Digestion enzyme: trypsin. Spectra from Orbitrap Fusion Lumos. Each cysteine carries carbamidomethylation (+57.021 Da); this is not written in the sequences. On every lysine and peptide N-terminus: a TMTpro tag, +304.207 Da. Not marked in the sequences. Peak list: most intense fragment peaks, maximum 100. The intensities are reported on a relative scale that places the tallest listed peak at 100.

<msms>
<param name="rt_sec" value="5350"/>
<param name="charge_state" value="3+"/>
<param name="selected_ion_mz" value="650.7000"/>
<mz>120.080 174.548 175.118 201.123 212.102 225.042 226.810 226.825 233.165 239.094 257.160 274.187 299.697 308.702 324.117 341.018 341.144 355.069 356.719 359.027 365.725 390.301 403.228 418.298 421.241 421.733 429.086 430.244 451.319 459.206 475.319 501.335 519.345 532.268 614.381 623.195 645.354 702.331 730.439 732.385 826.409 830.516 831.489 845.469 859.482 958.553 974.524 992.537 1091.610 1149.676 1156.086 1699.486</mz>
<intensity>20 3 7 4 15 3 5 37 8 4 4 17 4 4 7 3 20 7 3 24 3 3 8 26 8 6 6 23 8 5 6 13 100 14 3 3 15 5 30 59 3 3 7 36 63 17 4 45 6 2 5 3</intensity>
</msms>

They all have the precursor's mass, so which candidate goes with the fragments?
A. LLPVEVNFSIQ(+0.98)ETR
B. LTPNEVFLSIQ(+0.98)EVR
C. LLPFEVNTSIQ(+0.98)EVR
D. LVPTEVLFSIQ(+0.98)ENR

Candidate B, LTPNEVFLSIQ(+0.98)EVR.

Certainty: confident, 99%
Ions assigned: 175.118 -> y1+; 274.187 -> y2+; 403.228 -> y3+; 532.268 -> y4+; 645.354 -> y5+; 732.385 -> y6+; 845.469 -> y7+; 992.537 -> y8+; 1091.610 -> y9+; 418.298 -> b1+; 519.345 -> b2+; 730.439 -> b4+; 859.482 -> b5+; 958.553 -> b6+; 257.160 -> y2-NH3+; 974.524 -> y8-H2O+; 501.335 -> b2-H2O+; 390.301 -> a1+; 831.489 -> a5+; 201.123 -> LS internal; 212.102 -> PN internal; 341.144 -> PNE internal; 459.206 -> SIQ(+0.98)E internal; 120.080 -> imm F